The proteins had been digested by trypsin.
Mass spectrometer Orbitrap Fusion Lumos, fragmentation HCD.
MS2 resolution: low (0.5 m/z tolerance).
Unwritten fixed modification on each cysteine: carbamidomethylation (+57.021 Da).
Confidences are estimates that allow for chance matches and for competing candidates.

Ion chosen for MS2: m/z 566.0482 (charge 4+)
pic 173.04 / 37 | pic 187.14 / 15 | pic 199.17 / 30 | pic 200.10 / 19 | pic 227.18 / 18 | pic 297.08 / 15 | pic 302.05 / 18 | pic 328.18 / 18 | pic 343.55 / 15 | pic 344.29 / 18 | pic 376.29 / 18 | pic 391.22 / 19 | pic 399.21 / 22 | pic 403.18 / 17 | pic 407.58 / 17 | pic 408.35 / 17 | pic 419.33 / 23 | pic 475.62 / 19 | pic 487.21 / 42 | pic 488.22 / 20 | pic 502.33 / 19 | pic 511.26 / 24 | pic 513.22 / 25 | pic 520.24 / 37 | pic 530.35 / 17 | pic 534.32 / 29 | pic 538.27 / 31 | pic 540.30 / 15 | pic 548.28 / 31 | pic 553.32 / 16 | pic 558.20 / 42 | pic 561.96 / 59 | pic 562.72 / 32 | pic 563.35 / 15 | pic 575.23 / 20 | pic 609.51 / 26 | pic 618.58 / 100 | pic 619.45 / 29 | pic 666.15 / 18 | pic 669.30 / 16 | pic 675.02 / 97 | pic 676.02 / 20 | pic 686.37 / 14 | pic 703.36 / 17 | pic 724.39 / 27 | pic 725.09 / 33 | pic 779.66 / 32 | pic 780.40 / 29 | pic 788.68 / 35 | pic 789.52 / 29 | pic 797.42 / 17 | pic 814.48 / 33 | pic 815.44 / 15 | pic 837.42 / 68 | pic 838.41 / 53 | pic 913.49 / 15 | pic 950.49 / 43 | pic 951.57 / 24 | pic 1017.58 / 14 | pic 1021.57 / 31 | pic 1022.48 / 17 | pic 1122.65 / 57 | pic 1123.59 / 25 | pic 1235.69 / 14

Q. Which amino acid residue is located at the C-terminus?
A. K = lysine.

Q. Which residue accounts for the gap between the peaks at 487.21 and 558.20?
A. Gap: 70.99 | Match: alanine (A) | Residue mass: 71.04

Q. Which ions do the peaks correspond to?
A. 173.04: b2, 199.17: y3++, 302.05: b3, 419.33: y7++, 487.21: b5, 511.26: y9++, 534.32: y4, 540.30: b6-H2O, 558.20: b6, 609.51: y11-H2O++, 618.58: y11++, 669.30: b7-NH3, 675.02: y12++, 686.37: b7, 724.39: y13++, 780.40: y6, 788.68: y14++, 814.48: b8, 815.44: b8 isotope, 837.42: y7, 913.49: b9, 950.49: y8, 951.57: y8 isotope, 1021.57: y9, 1022.48: y9 isotope, 1122.65: y10, 1123.59: y10 isotope, 1235.69: y11

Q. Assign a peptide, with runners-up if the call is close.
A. {"TAEGQAQQVILTALGMDHHIK": 0.99}

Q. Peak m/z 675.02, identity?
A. The identity of the m/z 675.02 peak is y12++: the last 12 residues (ILTALGMDHHIK), charge 2+.

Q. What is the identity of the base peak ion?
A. The m/z 618.58 peak is y11++, meaning the last 11 residues (LTALGMDHHIK), charge 2+.

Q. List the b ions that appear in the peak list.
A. b2, b3, b5, b6, b7, b8 and b9.

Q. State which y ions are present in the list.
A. y3, y4, y6, y7, y8, y9, y10, y11, y12, y13 and y14.